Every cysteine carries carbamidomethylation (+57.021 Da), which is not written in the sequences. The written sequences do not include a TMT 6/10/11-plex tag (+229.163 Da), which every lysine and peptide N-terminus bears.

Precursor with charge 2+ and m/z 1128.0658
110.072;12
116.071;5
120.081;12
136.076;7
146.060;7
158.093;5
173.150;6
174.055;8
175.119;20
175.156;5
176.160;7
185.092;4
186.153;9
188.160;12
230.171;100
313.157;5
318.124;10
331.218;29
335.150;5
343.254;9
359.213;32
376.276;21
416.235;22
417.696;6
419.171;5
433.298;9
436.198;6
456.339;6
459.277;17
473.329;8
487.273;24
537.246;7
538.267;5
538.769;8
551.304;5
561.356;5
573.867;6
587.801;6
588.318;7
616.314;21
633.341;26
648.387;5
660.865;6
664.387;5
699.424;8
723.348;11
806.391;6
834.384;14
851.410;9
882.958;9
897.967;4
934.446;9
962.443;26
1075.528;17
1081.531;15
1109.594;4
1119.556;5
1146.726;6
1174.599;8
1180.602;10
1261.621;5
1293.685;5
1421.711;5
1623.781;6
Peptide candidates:
1) EGAEW(diox)QLVSSAISVTTCR, probability 0.90
Calculated mass: 2254.1103 Da | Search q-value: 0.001 | Protein match: Titin (Ttn, A2ASS6) | Location: 32556-32573 | Species: Mus musculus | Measured neutral mass: 2254.117 Da | Residues whose order the peaks leave open: S10-I12, S13-V14
Fragment assignments:
- y(1)-NH3, 158.093
- y(1), 175.119
- cleaved tag, 230.171
- y(2)-NH3, 318.124
- a(1), 331.218
- y(2), 335.150
- b(1), 359.213
- b(2), 416.235
- y(3)-NH3, 419.171
- y(3), 436.198
- a(3), 459.277
- b(3), 487.273
- y(4), 537.246
- a(4), 588.318
- b(4), 616.314
- y(6), 723.348
- a(5), 806.391
- b(5), 834.384
- a(6), 934.446
- b(6), 962.443
- b(7), 1075.528
- y(10), 1081.531
- parent-NH3 2+, 1119.556
- b(8), 1174.599
- y(11), 1180.602
- b(9), 1261.621
- y(12), 1293.685

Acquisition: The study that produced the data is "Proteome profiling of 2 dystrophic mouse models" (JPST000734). The origin of the sample is Mus musculus. The sample: strain: C57BL/6 background; material: tibialis anterior muscle; health: mixed: healthy and Duchenne muscular dystrophy models; time: 16 weeks of age; multiplexed genotypes: wild type, mdx, mdx52 (3 mice each); fraction: IEF fraction 47. Digested with trypsin. Spectra from Q Exactive, fragmentation method HCD.